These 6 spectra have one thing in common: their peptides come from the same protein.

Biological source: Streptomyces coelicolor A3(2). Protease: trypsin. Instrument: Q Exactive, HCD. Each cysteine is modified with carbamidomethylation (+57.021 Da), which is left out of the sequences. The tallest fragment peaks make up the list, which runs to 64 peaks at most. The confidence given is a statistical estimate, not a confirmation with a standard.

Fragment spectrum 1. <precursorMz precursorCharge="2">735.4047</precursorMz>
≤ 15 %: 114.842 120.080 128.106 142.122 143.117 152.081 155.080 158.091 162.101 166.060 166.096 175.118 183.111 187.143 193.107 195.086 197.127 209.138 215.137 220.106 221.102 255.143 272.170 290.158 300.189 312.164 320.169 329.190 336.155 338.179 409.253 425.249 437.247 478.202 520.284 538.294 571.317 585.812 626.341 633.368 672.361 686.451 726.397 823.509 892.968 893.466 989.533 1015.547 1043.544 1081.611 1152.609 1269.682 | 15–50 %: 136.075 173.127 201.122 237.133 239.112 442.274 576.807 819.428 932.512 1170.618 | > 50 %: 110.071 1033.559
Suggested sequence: SIVHTLFTEIGPR
How sure: 0.99
Alternatives: none
Peak assignments:
- immonium H, 110.071
- immonium F, 120.080
- internal GP, 155.080
- y1-NH3, 158.091
- a2, 173.127
- y1, 175.118
- b2-H2O, 183.111
- internal TL-CO, 187.143
- internal TL-H2O, 197.127
- b2, 201.122
- internal VH-CO, 209.138
- internal TL, 215.137
- internal HT-H2O, 221.102
- internal VH, 237.133
- internal HT, 239.112
- y2-NH3, 255.143
- y2, 272.170
- b3, 300.189
- y3-NH3, 312.164
- internal VHT-H2O, 320.169
- y3, 329.190
- internal VHT, 338.179
- a4, 409.253
- y4-NH3, 425.249
- b4, 437.247
- y4, 442.274
- b5-H2O, 520.284
- b5, 538.294
- y5, 571.317
- y10-H2O++, 576.807
- y10++, 585.812
- y11-H2O++, 626.341
- b6-H2O, 633.368
- y6, 672.361
- precursor-H2O++, 726.397
- y7, 819.428
- y8, 932.512
- y9-H2O, 1015.547
- y9, 1033.559
- y10-H2O, 1152.609
- y10, 1170.618
- y11, 1269.682

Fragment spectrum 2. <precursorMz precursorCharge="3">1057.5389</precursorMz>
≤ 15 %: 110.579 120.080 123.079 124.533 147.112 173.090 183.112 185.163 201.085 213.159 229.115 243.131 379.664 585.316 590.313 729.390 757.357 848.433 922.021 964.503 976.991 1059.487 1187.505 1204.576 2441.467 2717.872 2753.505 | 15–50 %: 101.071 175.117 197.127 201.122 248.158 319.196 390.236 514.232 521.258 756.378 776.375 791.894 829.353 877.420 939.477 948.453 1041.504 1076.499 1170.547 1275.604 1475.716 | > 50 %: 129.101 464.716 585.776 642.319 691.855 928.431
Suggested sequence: RGDNAPM[Oxidation]AVIELVEALTVAQQATGEAEAATK
How sure: 0.90
Alternatives: none
Peak assignments:
- immonium Q, 101.071
- y1-H2O, 129.101
- y1, 147.112
- internal AT, 173.090
- internal TV-H2O, 183.112
- internal VI-CO, 185.163
- internal EA, 201.085
- internal TV, 201.122
- internal VI, 213.159
- internal VE, 229.115
- internal IE, 243.131
- y2, 248.158
- y3, 319.196
- b7++, 379.664
- y4, 390.236
- b9++, 464.716
- b5, 514.232
- b10++, 521.258
- b11++, 585.776
- y6, 590.313
- b12++, 642.319
- b13++, 691.855
- b14++, 756.378
- y8, 776.375
- b15++, 791.894
- b8, 829.353
- b16++, 848.433
- y9, 877.420
- b9, 928.431
- b18-H2O++, 939.477
- y10, 948.453
- b10, 1041.504
- y11-NH3, 1059.487
- y11, 1076.499
- b11, 1170.547
- y12, 1204.576
- y13, 1275.604
- y15, 1475.716

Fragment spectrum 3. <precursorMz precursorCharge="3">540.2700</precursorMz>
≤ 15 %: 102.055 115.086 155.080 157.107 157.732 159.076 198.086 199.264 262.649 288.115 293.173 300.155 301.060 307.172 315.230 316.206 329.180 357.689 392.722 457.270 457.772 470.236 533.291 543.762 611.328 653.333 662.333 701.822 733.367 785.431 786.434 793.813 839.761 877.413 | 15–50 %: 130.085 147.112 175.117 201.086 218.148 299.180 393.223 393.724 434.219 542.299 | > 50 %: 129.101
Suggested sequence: RAAKDAEGSAEVSEAK
How sure: 0.99
Alternatives: none
Peak assignments:
- immonium E, 102.055
- y1-H2O, 129.101
- y1-NH3, 130.085
- y1, 147.112
- y2, 218.148
- b5-H2O++, 262.649
- internal SAE, 288.115
- b3, 299.180
- internal AEV, 300.155
- b6++, 307.172
- y3-H2O, 329.180
- y4, 434.219
- b10-H2O++, 470.236
- y5, 533.291
- b5, 542.299
- b11++, 543.762
- y6, 662.333
- y7, 733.367
- y9, 877.413

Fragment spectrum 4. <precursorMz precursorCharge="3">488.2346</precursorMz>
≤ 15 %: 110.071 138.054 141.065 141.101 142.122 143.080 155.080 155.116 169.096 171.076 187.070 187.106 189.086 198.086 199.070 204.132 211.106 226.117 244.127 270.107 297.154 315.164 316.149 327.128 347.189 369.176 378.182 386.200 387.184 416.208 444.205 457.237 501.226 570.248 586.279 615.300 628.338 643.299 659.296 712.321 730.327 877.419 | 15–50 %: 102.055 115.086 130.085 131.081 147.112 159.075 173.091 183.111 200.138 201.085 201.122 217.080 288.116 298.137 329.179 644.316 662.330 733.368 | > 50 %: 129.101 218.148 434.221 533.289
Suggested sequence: AAKDAEGSAEVSEAK
How sure: 0.99
Alternatives: none
Peak assignments:
- immonium E, 102.055
- a2, 115.086
- y1-H2O, 129.101
- y1-NH3, 130.085
- internal SA-CO, 131.081
- internal SA-H2O, 141.065
- b2, 143.080
- y1, 147.112
- internal SA, 159.075
- internal VS-H2O, 169.096
- internal AE-CO, 173.091
- internal DA, 187.070
- internal VS, 187.106
- internal SE-CO, 189.086
- internal SE-H2O, 199.070
- y2-H2O, 200.138
- internal AE, 201.085
- y2-NH3, 201.122
- internal SE, 217.080
- y2, 218.148
- internal KD, 244.127
- internal SAE-H2O, 270.107
- internal SAE, 288.116
- internal EVS-H2O, 298.137
- internal AKD, 315.164
- internal EVS, 316.149
- y3-H2O, 329.179
- y3, 347.189
- b4-NH3, 369.176
- b4, 386.200
- internal SAEV, 387.184
- y4-H2O, 416.208
- y4, 434.221
- internal KDAE, 444.205
- b5, 457.237
- y5, 533.289
- b6, 586.279
- a7, 615.300
- b7, 643.299
- y6-H2O, 644.316
- y6, 662.330
- b8-H2O, 712.321
- b8, 730.327
- y7, 733.368
- y9, 877.419

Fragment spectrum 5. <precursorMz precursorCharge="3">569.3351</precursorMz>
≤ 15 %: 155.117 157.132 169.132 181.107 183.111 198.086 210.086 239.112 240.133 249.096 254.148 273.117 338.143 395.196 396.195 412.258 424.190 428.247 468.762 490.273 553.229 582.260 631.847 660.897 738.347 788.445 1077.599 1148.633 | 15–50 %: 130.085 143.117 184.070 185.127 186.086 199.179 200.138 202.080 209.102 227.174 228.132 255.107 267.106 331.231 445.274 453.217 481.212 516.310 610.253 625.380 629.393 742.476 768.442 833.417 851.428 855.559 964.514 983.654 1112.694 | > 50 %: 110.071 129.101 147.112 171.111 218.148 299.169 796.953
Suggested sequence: LGGSAAHEKLLLANLAK
How sure: 0.99
Alternatives: none
Peak assignments:
- immonium H, 110.071
- y1-H2O, 129.101
- y1-NH3, 130.085
- a2, 143.117
- y1, 147.112
- internal LA-CO, 157.132
- b2, 171.111
- internal AH-CO, 181.107
- internal GGS-H2O, 184.070
- internal LA, 185.127
- internal AN, 186.086
- internal LL-CO, 199.179
- a3, 200.138
- internal GGS, 202.080
- internal AH, 209.102
- y2, 218.148
- internal LL, 227.174
- b3, 228.132
- internal HE-CO, 239.112
- internal HE-H2O, 249.096
- internal HE, 267.106
- internal GGSA, 273.117
- internal LAN, 299.169
- y3, 331.231
- internal AHE, 338.143
- y4-NH3, 428.247
- y4, 445.274
- y5, 516.310
- y11++, 625.380
- y6, 629.393
- y12++, 660.897
- y7, 742.476
- y15++, 768.442
- y16-NH3++, 788.445
- y16++, 796.953
- b9-H2O, 833.417
- b9, 851.428
- y8, 855.559
- b10, 964.514
- y9, 983.654
- b11, 1077.599
- y10, 1112.694

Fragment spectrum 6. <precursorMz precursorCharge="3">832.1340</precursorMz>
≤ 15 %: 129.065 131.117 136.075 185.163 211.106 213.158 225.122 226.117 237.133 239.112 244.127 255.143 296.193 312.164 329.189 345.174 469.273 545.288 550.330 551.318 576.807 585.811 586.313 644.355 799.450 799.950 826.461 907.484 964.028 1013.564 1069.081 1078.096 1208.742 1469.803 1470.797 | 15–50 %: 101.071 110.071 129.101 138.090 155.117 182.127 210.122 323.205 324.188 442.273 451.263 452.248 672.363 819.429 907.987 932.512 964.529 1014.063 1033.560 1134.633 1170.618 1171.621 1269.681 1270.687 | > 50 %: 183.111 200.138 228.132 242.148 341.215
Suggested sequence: QVLQVITDKSIVHTLFTEIGPR
How sure: 0.99
Alternatives: none
Peak assignments:
- a1, 101.071
- immonium H, 110.071
- internal VL-CO, 185.163
- a2, 200.138
- b2-H2O, 210.122
- b2-NH3, 211.106
- internal VL, 213.158
- b2, 228.132
- internal VH, 237.133
- internal HT, 239.112
- internal LQ, 242.148
- internal DK, 244.127
- y2-NH3, 255.143
- y3-NH3, 312.164
- b3-H2O, 323.205
- b3-NH3, 324.188
- y3, 329.189
- b3, 341.215
- internal TDK, 345.174
- y4, 442.273
- b4-H2O, 451.263
- b4-NH3, 452.248
- b4, 469.273
- b5-H2O, 550.330
- b5-NH3, 551.318
- y10-H2O++, 576.807
- y10++, 585.811
- y10++ 13C, 586.313
- y6, 672.363
- y14++, 799.450
- y14++ 13C, 799.950
- y7, 819.429
- precursor-NH3+++, 826.461
- y16++, 907.484
- y16++ 13C, 907.987
- y8, 932.512
- y17++, 964.028
- y18++, 1013.564
- y18++ 13C, 1014.063
- y9, 1033.560
- y19-NH3++, 1069.081
- y10, 1170.618
- y10 13C, 1171.621
- y11, 1269.681
- y11 13C, 1270.687
- y13, 1469.803
- y13 13C, 1470.797

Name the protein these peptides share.
Large ribosomal subunit protein bL17 (rplQ, O86775).

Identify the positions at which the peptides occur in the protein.
LGGSAAHEKLLLANLAK (10-26), QVLQVITDKSIVHTLFTEIGPR (65-86), SIVHTLFTEIGPR (74-86), RGDNAPMAVIELVEALTVAQQATGEAEAATK (104-134), RAAKDAEGSAEVSEAK (135-150), AAKDAEGSAEVSEAK (136-150).

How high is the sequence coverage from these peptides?
In residues: 86 of 168, or 51%.